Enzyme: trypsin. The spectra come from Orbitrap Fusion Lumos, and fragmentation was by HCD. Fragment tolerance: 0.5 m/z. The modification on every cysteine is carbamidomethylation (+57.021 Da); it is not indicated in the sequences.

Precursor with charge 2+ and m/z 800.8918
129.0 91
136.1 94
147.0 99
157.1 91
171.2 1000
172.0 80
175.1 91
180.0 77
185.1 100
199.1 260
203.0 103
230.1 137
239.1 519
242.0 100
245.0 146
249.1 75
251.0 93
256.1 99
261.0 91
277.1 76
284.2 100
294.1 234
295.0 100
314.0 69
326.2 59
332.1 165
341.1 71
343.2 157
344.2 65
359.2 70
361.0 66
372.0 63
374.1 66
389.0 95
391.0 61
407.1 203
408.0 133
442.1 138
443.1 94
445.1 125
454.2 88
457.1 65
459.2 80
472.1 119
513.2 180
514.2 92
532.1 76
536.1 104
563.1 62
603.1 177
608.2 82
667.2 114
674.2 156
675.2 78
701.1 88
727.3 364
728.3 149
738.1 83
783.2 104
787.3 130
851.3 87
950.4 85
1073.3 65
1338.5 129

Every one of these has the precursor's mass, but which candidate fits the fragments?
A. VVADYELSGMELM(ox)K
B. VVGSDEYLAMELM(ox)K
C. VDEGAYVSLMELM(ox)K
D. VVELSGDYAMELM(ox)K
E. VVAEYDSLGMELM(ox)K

B = VVGSDEYLAMELM(ox)K.

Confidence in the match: 98%
Interpreted peaks: 129.0 y1-H2O | 136.1 Y immonium | 147.0 y1 | 171.2 a2 | 199.1 b2 | 239.1 b3-NH3 | 256.1 b3 | 277.1 y2-NH3 | 294.1 y2 | 326.2 b4-NH3 | 343.2 b4 | 407.1 y3 | 536.1 y4 | 667.2 y5 | 738.1 y6 | 851.3 y7